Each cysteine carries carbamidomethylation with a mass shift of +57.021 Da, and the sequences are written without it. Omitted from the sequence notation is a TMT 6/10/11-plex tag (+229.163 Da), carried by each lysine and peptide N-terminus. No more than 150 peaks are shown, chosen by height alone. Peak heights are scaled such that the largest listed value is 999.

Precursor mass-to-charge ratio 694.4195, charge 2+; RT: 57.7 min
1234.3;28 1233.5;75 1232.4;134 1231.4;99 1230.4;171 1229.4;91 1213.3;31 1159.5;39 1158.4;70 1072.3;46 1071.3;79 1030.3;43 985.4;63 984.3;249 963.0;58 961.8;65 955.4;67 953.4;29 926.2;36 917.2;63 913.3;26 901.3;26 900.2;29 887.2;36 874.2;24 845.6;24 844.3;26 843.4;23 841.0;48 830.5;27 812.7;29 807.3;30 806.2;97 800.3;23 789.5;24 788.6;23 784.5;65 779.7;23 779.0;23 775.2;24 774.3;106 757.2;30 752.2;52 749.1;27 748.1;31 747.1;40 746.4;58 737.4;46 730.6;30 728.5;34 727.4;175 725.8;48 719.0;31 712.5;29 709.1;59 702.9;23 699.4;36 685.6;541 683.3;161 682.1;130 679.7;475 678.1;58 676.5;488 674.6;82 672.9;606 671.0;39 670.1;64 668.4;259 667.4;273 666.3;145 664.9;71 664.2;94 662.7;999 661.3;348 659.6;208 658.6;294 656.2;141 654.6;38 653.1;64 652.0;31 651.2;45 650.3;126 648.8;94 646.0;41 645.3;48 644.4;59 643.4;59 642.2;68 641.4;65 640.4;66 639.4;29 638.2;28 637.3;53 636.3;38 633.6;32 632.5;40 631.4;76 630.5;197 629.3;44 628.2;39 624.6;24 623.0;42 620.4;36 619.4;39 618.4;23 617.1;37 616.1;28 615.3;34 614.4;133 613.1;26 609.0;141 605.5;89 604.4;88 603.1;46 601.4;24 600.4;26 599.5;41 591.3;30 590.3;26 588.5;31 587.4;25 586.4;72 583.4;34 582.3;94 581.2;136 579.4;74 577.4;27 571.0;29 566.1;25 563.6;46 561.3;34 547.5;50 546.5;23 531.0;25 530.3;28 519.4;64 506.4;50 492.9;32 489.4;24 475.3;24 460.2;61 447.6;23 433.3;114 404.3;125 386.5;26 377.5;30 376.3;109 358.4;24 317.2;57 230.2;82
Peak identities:
| m/z | ion |
|---|---|
| 433.3 | y2 +GK |
| 604.4 | y4 +GN |
| 661.3 | y5 +G |
| 774.3 | y6 +L |
| 317.2 | b1 +S |
| 404.3 | b2 +S |
| 614.4 | b4 +PL |
| 727.4 | b5 +L |
| 784.5 | b6 +G |
| 530.3 | y3-NH3 |
| 376.3 | y1 or a2 |
| 685.6 | prec-H2O^2 |
| 615.3 | b4 isotope |
| 728.5 | b5 isotope |
| 775.2 | y6 isotope |
Likeliest peptide: SSPLLGGNGK
Confidence: very strong, 99%
Formula: C55[13C]8H108N14[15N]2O18; Bonds covered: 6 of 9; Protein match: Keratin, type I cytoskeletal 23 (KRT23, Q9C075); Species: Homo sapiens; Measured neutral mass: 1386.824 Da; Residues whose order the peaks leave open: P3-L4, G7-N8, G9-K10

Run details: organism=Homo sapiens. Sample details: run type: fraction series; material: hiPSC-derived pancreatic endocrine cells and adult pancreatic islets (mixed in TMT pool); extract: basic pH reversed-phase peptide fraction. The digestion used trypsin. Precursors were fragmented using CID; instrument: Orbitrap Fusion. Fragment tolerance: 0.5 m/z.